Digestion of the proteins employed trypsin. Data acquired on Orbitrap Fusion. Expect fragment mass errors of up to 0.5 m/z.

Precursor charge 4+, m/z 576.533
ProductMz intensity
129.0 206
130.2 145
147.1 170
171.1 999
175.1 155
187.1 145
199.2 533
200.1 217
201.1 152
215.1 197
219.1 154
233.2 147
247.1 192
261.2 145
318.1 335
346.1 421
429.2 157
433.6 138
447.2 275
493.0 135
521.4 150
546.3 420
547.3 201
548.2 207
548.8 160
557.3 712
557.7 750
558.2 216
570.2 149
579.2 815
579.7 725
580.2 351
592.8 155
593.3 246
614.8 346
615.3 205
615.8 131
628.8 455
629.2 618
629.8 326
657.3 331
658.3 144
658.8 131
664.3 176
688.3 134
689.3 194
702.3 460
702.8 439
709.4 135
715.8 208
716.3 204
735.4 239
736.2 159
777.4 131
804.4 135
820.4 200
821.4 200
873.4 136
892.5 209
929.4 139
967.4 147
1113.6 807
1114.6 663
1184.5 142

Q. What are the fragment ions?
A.
147.1 y1 +K
261.2 y2 +N
318.1 y3 +G
447.2 y4 +E
546.3 y5 +V
689.3 b6
804.4 b7 +D
579.2 b10^2 +THD
629.2 b11^2 +V
702.3 b12^2 +F
929.4 b16^2
429.2 y4-H2O
187.1 b2-H2O
570.2 b10-H2O^2
547.3 y5 13C

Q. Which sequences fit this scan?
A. {"GFSPHYDTHDVFILQVEGNK": "almost certain"}

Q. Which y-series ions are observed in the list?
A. y1, y2, y3, y4 and y5.

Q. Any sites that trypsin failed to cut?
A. Missed sites: 0.